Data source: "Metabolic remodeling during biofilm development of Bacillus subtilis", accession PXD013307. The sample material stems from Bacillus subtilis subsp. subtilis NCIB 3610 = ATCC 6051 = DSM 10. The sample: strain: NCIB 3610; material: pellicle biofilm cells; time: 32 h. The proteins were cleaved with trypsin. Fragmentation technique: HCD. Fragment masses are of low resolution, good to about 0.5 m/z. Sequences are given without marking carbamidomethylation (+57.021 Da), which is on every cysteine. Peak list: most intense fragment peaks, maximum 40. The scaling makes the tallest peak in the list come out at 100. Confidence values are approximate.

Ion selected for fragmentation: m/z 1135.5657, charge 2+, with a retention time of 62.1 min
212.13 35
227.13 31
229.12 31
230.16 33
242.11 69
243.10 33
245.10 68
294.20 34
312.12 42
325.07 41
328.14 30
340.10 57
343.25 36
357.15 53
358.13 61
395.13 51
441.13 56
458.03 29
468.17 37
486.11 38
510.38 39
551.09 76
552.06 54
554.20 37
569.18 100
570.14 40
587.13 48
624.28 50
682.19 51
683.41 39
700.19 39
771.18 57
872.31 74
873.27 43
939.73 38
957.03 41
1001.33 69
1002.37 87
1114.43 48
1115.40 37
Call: EDLQTLQQLSIETFNDTFK
Certainty: confident, 99%
Modified residues: none
Calculated monoisotopic mass: 2269.1114 Da
Precursor error: +2.4 ppm
Cleavages seen: 13 of 18
Stretches of unproven order: E1-D2, Q7-S10, F18-K19
Peak annotations:
245.10	b2
294.20	y2
340.10	b3-H2O
358.13	b3
395.13	y3
458.03	a4
468.17	b4-H2O
486.11	b4
510.38	y4
569.18	b5-H2O
570.14	b5-H2O iso1
587.13	b5
624.28	y5
682.19	b6-H2O
700.19	b6
771.18	y6
872.31	y7
873.27	y7 iso1
957.03	y16++
1001.33	y8
1114.43	y9
1115.40	y9 iso1